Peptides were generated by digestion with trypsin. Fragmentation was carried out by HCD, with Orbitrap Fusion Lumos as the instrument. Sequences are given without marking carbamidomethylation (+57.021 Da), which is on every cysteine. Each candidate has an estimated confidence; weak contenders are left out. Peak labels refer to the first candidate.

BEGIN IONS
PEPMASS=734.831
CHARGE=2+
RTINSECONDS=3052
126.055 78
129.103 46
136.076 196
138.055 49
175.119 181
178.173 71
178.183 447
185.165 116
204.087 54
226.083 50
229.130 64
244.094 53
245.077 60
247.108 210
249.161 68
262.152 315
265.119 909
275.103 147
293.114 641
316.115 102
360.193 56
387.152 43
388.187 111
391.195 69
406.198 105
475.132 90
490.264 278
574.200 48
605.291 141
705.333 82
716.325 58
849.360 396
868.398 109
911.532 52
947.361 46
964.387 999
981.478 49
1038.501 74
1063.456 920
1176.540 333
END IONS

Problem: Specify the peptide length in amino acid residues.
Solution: A total of 12 residues.

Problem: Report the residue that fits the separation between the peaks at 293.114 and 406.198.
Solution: That is a gap of 113.084, so it matches leucine or isoleucine (L/I) (residue mass 113.084).

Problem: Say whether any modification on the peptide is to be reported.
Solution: No, there is none to report.

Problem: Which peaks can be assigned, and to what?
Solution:
- 175.119: y1 +R
- 262.152: y2 +S
- 391.195: y3 +E
- 490.264: y4 +V
- 605.291: y5 +D
- 849.360: y7 +DE
- 964.387: y8 +D
- 1063.456: y9 +V
- 1176.540: y10 +I
- 293.114: b2 +EY
- 406.198: b3 +I
- 716.325: y6-H2O
- 947.361: y8-NH3
- 275.103: b2-H2O
- 388.187: b3-H2O
- 265.119: a2
- 245.077: internal-DE
- 475.132: internal-DDED
- 136.076: imm. Y

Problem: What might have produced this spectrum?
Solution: EYIVDDEDVESR (99%)